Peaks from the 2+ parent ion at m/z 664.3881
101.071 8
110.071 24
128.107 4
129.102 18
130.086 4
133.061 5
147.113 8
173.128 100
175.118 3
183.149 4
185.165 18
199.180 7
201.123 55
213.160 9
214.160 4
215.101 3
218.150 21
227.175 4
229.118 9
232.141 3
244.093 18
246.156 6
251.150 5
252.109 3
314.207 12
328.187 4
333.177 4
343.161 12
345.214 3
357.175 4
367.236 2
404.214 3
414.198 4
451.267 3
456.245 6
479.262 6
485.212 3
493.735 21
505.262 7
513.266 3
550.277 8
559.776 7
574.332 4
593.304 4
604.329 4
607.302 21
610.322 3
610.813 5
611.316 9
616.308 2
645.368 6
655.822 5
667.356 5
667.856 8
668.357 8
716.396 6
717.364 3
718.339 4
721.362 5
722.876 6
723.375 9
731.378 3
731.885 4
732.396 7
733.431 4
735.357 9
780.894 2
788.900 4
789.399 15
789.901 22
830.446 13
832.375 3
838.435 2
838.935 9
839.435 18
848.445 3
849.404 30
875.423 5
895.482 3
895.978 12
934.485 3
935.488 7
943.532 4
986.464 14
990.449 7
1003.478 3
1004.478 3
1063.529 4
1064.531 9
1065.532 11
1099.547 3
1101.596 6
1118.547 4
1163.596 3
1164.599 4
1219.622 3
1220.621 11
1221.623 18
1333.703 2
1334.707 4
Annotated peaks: y1 at 175.118, y2 at 246.156, y6 at 574.332, y7 at 645.368, y8 at 716.396, y9 at 830.446, y10 at 943.532, y12 at 1101.596, b2 at 227.175, b4-H2O at 367.236, a2 at 199.180
Likeliest peptide: LLGTINAAGSALAR 90%
Modifications: none
Calculated monoisotopic mass: 1326.7619 Da
Mass error: -0.2 ppm
Backbone bonds with an ion: 8 of 13
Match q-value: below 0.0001
Protein: Large ribosomal subunit protein uL10 (rplJ, B2UQY4)
Neutral mass: 1326.762 Da
Probable second peptide in the scan: SIIVDQLGVESDKVTADAK, charge 3, m/z 663.36; its peaks: y1 at 147.113, b2 at 201.123, y2 at 218.150, b3 at 314.207, y3 at 333.177, y4 at 404.214, y5 at 505.262, y6 at 604.329, y9 at 934.485, y10 at 1063.529, y12 at 1219.622

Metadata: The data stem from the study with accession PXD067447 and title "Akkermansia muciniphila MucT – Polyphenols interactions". Species: Akkermansia muciniphila ATCC BAA-835. Experimental condition: strain: MucT (ATCC BAA-835); material: cells; medium: basal medium; treatment: vehicle control; time: 21 h. Peptides were generated by digestion with trypsin. MS2 spectra: HCD, acquired on Orbitrap Exploris 480.